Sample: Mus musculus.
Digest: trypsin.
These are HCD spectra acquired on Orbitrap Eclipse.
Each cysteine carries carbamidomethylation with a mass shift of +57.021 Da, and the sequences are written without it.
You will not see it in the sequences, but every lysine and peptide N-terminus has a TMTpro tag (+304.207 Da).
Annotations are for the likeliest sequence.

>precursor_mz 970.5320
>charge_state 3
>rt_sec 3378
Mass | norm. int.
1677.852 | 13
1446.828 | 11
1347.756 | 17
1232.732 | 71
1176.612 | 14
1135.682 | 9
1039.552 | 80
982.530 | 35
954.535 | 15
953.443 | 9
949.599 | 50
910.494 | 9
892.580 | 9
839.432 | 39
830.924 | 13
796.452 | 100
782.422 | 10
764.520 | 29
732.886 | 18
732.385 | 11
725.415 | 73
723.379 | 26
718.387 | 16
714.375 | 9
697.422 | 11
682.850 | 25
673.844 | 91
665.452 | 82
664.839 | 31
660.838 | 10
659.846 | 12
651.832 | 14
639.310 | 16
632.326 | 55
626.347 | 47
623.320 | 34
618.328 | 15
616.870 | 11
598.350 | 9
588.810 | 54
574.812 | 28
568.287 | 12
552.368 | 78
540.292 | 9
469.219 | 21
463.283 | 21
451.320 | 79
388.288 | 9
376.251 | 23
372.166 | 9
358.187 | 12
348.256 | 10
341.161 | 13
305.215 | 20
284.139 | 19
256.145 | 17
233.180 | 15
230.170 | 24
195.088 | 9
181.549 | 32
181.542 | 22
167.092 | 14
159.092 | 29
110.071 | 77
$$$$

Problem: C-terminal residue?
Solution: Residue: lysine (K).

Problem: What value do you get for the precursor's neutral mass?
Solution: 2908.574 Da, obtained as 3 × (m/z − 1.00728).

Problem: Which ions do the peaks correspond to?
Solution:
H immonium 110.071
W immonium 159.092
int GH-28 167.092
int GH 195.088
int PW-28 256.145
int PW 284.139
whole tag 305.215
int PWG 341.161
a1 348.256
int WGQ 372.166
b1 376.251
y1 451.320
b2 463.283
int PWGQ 469.219
y2 552.368
int PWGQV 568.287
b8^2 588.810
a3 598.350
y8^2 616.870
b9-18^2 623.320
b3 626.347
b9^2 632.326
y3 665.452
b10-18^2 673.844
b10^2 682.850
a4 697.422
b11-18^2 723.379
b4 725.415
b11^2 732.385
b11^2 isotope 732.886
y4 764.520
b5 796.452
b13^2 839.432
y5 892.580
y6 949.599
a6 954.535
b6 982.530
b7 1039.552
y7 1135.682
b8 1176.612
y8 1232.732
y9 1347.756
y10 1446.828
b13 1677.852

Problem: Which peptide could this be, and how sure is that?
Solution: {"ASYVAWGHSTVVDPWGQVLTK": 0.99}

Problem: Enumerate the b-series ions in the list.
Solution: b1, b2, b3, b4, b5, b6, b7, b8, b9, b10, b11 and b13.

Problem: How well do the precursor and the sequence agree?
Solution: Theory gives m/z 970.5317; the error is then +0.3 ppm.